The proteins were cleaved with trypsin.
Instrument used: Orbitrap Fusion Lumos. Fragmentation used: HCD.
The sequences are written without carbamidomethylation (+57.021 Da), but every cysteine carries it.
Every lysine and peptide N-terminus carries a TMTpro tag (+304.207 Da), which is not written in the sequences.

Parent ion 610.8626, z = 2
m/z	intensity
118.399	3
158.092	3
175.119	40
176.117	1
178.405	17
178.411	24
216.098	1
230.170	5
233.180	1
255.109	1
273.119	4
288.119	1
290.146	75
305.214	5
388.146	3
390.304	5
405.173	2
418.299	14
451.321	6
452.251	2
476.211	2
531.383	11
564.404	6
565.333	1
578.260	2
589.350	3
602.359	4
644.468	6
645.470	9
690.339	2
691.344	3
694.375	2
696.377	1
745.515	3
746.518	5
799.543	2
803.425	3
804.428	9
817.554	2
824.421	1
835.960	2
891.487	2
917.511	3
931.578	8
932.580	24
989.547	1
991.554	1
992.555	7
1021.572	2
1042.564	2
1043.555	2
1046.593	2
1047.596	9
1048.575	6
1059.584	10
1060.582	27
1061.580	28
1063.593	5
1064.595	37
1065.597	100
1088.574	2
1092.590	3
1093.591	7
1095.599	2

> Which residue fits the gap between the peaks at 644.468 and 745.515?
The difference is 101.047, which corresponds to threonine (T), residue mass 101.048.

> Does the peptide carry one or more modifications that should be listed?
Nope.

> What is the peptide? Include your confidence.
LLLTADDR (firm)

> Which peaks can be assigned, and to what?
175.12 y1, 290.15 y2, 405.17 y3, 476.21 y4, 690.34 y6, 803.43 y7, 418.30 b1, 531.38 b2, 644.47 b3, 745.52 b4, 931.58 b6, 158.09 y1-17, 273.12 y2-17, 388.15 y3-17, 390.30 a1, 288.12 int. TAD, 305.21 intact tag

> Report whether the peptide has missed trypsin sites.
No site was missed.

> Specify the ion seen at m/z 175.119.
The ion at m/z 175.119 is y1, corresponding to the last residue (R), charge 1+.

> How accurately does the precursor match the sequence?
The calculated m/z is 610.8621, so the error is +0.8 ppm.